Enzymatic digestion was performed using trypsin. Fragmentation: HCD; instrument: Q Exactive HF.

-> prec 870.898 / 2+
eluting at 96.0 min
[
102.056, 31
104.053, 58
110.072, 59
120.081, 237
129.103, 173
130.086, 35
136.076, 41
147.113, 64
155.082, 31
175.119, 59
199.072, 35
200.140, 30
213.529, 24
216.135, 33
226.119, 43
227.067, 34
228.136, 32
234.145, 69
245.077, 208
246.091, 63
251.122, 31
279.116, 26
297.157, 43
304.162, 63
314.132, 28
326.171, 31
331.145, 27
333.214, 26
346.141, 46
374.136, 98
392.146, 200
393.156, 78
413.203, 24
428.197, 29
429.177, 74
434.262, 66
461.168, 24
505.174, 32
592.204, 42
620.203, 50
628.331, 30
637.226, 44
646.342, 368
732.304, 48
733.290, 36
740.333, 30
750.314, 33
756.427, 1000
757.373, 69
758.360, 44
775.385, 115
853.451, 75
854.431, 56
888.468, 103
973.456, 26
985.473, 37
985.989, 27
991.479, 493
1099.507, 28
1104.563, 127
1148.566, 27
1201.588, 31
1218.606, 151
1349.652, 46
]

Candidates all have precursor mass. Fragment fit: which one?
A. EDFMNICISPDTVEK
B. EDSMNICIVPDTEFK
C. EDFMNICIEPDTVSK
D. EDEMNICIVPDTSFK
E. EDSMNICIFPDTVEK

Which one? C, EDFMNICIEPDTVSK. How many b and y ions match? 11 for A, 2 for B, 15 for C, 2 for D and 2 for E.

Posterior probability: 0.99
Matched peaks: 102.056 [a1], 104.053 [immonium M], 120.081 [immonium F], 129.103 [y1-H2O], 130.086 [y1-NH3], 147.113 [y1], 200.140 [int NI-CO], 216.135 [y2-H2O], 227.067 [b2-H2O], 228.136 [int NI], 234.145 [y2], 245.077 [b2], 246.091 [int MN], 251.122 [int FM-CO], 279.116 [int FM], 331.145 [int NIC], 333.214 [y3], 374.136 [b3-H2O], 392.146 [b3], 413.203 [int PDTV], 434.262 [y4], 505.174 [b4-H2O], 620.203 [b5-NH3], 628.331 [y6-H2O], 637.226 [b5], 646.342 [y6], 732.304 [b6-H2O], 733.290 [b6-NH3], 750.314 [b6], 757.373 [y7-H2O], 758.360 [y7-NH3], 775.385 [y7], 888.468 [y8], 991.479 [y9], 1104.563 [y10], 1201.588 [y11-NH3], 1218.606 [y11], 1349.652 [y12]